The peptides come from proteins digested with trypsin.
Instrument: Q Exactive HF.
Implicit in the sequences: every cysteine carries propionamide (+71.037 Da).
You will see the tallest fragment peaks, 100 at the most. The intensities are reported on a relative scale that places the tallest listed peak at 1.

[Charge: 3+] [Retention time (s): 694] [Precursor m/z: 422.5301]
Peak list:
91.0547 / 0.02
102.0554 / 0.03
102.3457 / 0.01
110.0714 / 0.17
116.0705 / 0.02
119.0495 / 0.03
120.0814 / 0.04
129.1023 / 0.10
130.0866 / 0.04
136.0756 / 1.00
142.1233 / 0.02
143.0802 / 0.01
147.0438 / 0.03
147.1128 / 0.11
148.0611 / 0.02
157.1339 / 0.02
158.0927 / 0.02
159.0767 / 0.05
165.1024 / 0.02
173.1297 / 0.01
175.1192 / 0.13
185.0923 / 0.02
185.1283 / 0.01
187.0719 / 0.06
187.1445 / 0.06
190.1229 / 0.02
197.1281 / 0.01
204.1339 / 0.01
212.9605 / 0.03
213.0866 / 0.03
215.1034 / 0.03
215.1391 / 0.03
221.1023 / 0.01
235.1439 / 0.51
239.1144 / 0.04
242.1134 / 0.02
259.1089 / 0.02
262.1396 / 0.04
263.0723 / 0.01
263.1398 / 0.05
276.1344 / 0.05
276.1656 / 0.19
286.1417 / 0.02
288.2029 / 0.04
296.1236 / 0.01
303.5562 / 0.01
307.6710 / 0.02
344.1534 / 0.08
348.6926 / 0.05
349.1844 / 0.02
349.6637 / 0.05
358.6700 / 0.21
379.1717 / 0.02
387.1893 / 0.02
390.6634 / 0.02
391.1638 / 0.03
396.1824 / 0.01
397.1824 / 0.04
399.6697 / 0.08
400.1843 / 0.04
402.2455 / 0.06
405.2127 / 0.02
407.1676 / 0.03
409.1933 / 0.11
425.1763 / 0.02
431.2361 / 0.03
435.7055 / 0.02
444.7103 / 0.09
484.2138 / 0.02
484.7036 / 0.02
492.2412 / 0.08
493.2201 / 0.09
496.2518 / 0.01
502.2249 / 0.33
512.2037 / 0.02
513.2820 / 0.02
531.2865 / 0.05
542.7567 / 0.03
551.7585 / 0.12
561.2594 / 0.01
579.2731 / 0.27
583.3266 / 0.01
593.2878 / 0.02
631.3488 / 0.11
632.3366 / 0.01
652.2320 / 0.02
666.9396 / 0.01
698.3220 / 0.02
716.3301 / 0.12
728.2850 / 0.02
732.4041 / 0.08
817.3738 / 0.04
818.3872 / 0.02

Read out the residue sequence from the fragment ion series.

Charge 3+ and m/z 422.5301 put the neutral mass of the precursor at 1264.568 Da.

Reading the y ions from the C-terminus, with water plus a proton (19.018) as the start:
y1 175.1192: +156.1014 = R
y2 276.1656: +101.0464 = T
y3 405.2127: +129.0471 = E
y4 492.2412: +87.0285 = S
y5 579.2731: +87.0319 = S
y6 716.3301: +137.0570 = H
y7 817.3738: +101.0437 = T
The whole peptide (MH+) lies 448.20 above the last y ion, matching residues not identified by this step

That gives [gap 448.20]THSSETR; these steps do not settle the rest.

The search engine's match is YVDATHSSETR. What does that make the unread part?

448.20: YVDA, 448.196 by calculation
Its calculated mass is 1264.568 Da, and the precursor gives 1264.568.

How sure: confident
Peak identities: {"imm E": 102.06, "imm H": 110.07, "imm Y": 136.08, "y1-NH3": 158.09, "int DA-CO": 159.08, "y1": 175.12, "int DA": 187.07, "int VD": 215.10, "int TH-H2O": 221.10, "a2": 235.14, "int TH": 239.11, "b2": 263.14, "y2": 276.17, "int VDA": 286.14, "b6²⁺": 344.15, "y6-H2O²⁺": 349.66, "y6²⁺": 358.67, "int VDAT": 387.19, "int ATHS": 397.18, "y7-H2O²⁺": 400.18, "y3": 405.21, "y7²⁺": 409.19, "int DATH": 425.18, "y8-H2O²⁺": 435.71, "y8²⁺": 444.71, "y4": 492.24, "y9-H2O²⁺": 493.22, "y9²⁺": 502.22, "y10-H2O²⁺": 542.76, "y10²⁺": 551.76, "y5-H2O": 561.26, "y5": 579.27, "y6-H2O": 698.32, "y6": 716.33, "y7": 817.37}